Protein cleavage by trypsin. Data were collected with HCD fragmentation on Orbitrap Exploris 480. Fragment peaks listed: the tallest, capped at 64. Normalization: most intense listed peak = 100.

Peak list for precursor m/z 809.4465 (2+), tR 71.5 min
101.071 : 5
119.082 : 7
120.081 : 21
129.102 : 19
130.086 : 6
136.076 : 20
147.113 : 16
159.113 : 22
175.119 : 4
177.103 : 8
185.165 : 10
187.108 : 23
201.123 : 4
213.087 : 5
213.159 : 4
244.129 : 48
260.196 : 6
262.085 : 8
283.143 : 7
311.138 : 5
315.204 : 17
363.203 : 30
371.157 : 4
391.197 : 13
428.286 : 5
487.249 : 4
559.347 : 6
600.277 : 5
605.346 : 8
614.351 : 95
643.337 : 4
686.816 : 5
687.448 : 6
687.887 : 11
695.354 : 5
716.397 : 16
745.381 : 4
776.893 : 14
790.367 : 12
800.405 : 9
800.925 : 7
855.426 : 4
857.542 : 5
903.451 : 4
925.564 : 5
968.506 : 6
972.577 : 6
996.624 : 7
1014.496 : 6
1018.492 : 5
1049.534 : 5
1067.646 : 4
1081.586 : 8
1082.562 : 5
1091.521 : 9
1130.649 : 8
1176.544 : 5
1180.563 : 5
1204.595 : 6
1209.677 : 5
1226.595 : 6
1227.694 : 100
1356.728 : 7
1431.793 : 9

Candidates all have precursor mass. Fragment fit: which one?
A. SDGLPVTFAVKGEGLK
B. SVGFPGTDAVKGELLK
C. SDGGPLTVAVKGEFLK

B.

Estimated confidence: confident
Peak identities:
120.081 immonium F
129.102 y1-H2O
130.086 y1-NH3
147.113 y1
159.113 a2
187.108 b2
244.129 b3
260.196 y2
363.203 a4
371.157 int(PGTD)
391.197 b4
559.347 y5
605.346 y12-H2O^2
614.351 y12^2
687.448 y6
687.887 y13^2
716.397 y14^2
800.925 p-NH3^2
857.542 y8
972.577 y9
1130.649 y11
1209.677 y12-H2O
1227.694 y12
1431.793 y14